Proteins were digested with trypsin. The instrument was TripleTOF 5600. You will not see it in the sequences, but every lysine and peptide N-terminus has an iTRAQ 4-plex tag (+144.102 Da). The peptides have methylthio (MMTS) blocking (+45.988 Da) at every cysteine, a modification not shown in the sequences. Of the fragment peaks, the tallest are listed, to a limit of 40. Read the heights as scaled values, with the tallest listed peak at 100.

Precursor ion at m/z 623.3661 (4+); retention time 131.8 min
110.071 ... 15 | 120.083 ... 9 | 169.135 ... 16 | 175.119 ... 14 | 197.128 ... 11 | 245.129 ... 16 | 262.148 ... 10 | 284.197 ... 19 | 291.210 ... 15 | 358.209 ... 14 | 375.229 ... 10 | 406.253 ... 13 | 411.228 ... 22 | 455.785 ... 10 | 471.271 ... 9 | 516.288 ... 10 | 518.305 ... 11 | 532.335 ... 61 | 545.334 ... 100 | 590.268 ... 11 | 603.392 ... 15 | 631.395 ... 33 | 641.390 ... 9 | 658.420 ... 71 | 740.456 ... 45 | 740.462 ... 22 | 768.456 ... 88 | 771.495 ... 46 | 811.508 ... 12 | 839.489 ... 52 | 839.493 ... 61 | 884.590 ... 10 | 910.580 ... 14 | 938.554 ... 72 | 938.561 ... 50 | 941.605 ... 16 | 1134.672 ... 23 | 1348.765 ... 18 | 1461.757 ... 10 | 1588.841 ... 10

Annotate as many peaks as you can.
y1 at 175.12, y2 at 262.15, y3 at 375.23, y5 at 545.33, y6 at 658.42, y7 at 771.50, y8 at 884.59, y9 at 941.61, b2 at 532.34, b3 at 631.40, b4 at 768.46, b5 at 839.49, b6 at 938.56, b7²⁺ at 518.31, b8 at 1134.67, b10 at 1348.77, y2-NH3 at 245.13, y3-NH3 at 358.21, y6-NH3 at 641.39, b13-H2O at 1588.84, a3 at 603.39, a4 at 740.46, VP internal at 197.13, GLL internal at 284.20, immonium H at 110.07

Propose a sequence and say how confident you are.
  KDVHAVPVVDNSGLLLGIISR [0.99]

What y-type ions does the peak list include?
y1, y2, y3, y5, y6, y7, y8 and y9.

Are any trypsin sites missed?
Count: 1. Location: after K1.

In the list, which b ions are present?
b2, b3, b4, b5, b6, b7, b8 and b10.